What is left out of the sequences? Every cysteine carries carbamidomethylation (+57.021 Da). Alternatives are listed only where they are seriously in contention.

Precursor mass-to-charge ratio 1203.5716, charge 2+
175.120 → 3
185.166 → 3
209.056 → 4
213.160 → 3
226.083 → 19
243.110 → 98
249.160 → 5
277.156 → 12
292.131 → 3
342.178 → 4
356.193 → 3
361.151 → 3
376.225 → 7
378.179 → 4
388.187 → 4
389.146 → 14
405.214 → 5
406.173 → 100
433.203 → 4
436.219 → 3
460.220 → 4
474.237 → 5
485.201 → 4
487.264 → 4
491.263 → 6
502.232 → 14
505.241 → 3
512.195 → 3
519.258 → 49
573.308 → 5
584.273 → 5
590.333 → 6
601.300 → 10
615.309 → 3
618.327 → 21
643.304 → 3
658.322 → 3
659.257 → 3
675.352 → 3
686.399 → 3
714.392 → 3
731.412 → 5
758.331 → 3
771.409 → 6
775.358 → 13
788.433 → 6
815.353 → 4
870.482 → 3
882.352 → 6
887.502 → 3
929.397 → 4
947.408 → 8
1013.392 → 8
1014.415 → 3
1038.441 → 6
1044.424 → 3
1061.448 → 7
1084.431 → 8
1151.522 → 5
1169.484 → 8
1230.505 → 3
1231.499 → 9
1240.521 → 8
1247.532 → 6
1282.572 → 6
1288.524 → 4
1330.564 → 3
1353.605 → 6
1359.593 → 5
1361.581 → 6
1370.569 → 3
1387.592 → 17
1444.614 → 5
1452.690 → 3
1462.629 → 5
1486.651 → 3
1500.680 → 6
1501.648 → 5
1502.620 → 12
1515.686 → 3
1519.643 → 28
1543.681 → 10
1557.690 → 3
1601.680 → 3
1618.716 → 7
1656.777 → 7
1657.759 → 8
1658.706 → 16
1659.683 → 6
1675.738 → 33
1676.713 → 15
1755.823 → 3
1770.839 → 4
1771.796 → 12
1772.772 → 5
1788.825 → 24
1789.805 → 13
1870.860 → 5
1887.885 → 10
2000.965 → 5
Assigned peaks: y4 = 436.22; y7 +HMA = 775.36; y9 +GD = 947.41; y10 +N = 1061.45; y11 +W = 1247.53; y12 +N = 1361.58; y13 +T = 1462.63; y14 +G = 1519.64; y15 +V = 1618.72; y16 +G = 1675.74; y17 +L = 1788.83; y18 +V = 1887.89; y19 +L = 2000.97; b2 +NQ = 243.11; b3 +Y = 406.17; b4 +L = 519.26; b5 +V = 618.33; b6 +L = 731.41; b7 +G = 788.43; b8 +V = 887.50; y7-NH3 = 758.33; y9-H2O = 929.40; y10-NH3 = 1044.42; y11-NH3 = 1230.51; y13-H2O = 1444.61; y14-NH3 = 1502.62; y15-NH3 = 1601.68; y16-NH3 = 1658.71; y17-NH3 = 1771.80; y18-NH3 = 1870.86; b2-NH3 = 226.08; b3-NH3 = 389.15; b4-NH3 = 502.23; b5-NH3 = 601.30; b6-NH3 = 714.39; b7-NH3 = 771.41; b8-NH3 = 870.48; a3 = 378.18; a4 = 491.26; a5 = 590.33; internal LV-CO = 185.17; internal LV = 213.16; internal YL-CO = 249.16; internal YL = 277.16; internal QY = 292.13; internal YLV = 376.23; internal QYL = 405.21
Suggested sequence: NQYLVLGVGTNWNGDHMAFGVN [0.99]
Mods: none | Calculated mass: 2405.1223 Da | Error: +2.7 ppm | Matched intensity: 69% | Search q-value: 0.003 | Observed mass: 2405.129 Da | Order taken from the database: N1-Q2, G14-D15, H16-A18, F19-N22

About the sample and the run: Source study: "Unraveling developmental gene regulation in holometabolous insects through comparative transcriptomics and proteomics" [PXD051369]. Taxonomy: Bombyx mori. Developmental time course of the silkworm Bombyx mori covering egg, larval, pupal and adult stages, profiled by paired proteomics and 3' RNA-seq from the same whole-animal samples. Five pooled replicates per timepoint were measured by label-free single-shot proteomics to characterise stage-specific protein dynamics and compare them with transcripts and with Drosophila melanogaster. The sample: material: whole animal; time: pupa, day 3 post-pupation; stage: pupa. The proteins underwent trypsin digestion. For these measurements the instrument was Orbitrap Exploris 480 and fragmentation was done by HCD.